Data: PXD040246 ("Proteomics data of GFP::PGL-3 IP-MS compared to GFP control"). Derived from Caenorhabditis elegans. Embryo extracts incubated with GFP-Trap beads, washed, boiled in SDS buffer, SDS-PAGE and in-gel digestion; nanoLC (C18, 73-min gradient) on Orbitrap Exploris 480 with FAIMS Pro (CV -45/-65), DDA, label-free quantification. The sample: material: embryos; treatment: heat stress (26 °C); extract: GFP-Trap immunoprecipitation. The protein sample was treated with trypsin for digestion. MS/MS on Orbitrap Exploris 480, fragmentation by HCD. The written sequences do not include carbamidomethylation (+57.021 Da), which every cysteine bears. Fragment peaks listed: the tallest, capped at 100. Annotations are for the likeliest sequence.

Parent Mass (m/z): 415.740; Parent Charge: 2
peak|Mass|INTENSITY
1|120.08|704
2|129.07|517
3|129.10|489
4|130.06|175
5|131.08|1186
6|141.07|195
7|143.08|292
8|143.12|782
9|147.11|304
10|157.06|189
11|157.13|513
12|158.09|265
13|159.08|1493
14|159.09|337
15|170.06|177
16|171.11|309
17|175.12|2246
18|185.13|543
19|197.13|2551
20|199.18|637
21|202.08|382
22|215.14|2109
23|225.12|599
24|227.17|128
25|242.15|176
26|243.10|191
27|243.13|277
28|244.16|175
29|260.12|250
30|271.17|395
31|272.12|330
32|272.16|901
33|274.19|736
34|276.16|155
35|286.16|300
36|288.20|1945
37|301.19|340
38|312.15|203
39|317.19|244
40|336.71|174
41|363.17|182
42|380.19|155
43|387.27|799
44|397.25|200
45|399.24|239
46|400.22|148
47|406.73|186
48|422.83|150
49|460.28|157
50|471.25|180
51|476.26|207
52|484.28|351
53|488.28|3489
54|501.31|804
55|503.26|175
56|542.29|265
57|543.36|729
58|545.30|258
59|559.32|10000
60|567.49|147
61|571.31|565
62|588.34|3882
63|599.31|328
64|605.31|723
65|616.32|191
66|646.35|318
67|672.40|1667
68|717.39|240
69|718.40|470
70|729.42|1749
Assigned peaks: 175.12 = y1, 288.20 = y2, 488.28 = y4, 559.32 = y5, 672.40 = y6, 336.71 = y6²⁺, 729.42 = y7, 159.08 = b2, 272.16 = b3, 158.09 = y1-NH3, 271.17 = y2-NH3, 399.24 = y3-H2O, 400.22 = y3-NH3, 471.25 = y4-NH3, 542.29 = y5-NH3, 141.07 = b2-H2O, 131.08 = a2, 244.16 = a3, 406.73 = precursor-H2O²⁺, 143.08 = int(AA), 143.12 = int(GI-CO), 157.13 = int(IA-CO), 171.11 = int(GI), 185.13 = int(IA), 215.14 = int(EI-CO), 225.12 = int(EI-H2O), 242.15 = int(GIA), 243.13 = int(EI), 272.12 = int(AAE)
Putative peptide: TGIAAEIR
Assignment confidence: very strong, 99%
Modifications: none
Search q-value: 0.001
Organism: Caenorhabditis elegans
Precursor neutral mass: 829.465 Da